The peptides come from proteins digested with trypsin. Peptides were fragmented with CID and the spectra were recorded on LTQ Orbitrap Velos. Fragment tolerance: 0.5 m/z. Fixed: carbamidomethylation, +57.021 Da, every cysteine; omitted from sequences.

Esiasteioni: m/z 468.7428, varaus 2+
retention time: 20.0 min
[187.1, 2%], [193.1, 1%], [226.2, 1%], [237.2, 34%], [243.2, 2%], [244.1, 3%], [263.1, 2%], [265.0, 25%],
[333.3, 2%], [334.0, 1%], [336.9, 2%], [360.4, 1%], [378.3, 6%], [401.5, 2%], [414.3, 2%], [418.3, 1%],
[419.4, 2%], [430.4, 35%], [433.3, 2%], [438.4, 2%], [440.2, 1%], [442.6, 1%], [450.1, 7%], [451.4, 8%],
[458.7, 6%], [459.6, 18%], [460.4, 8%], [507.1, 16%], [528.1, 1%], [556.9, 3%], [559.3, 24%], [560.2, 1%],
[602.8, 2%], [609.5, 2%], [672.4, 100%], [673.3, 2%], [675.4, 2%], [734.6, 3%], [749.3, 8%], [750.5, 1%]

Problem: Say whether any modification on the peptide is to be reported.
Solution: No modification to report.

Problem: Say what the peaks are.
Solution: {"430.4": "y4", "559.3": "y5", "672.4": "y6", "336.9": "y6++", "265.0": "b2", "378.3": "b3", "507.1": "b4", "675.4": "b6", "244.1": "y2-H2O", "237.2": "a2", "459.6": "precursor-H2O++", "560.2": "y5 13C", "673.3": "y6 13C"}

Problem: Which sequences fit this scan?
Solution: TYLEPASR [0.99]

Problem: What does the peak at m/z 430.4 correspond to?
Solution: That peak, m/z 430.4, is y4: the last 4 residues (PASR), charge 1+.

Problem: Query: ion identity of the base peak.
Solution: mz=672.4; ion=y6; description=the last 6 residues (LEPASR), charge 1+

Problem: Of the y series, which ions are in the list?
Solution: y4, y5 and y6.

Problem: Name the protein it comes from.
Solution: Unsaturated rhamnogalacturonyl hydrolase YteR like protein (HYQ45_007231, A0A8I2ZMJ0), residues 445 to 452 (other genes whose proteins hold it: 5).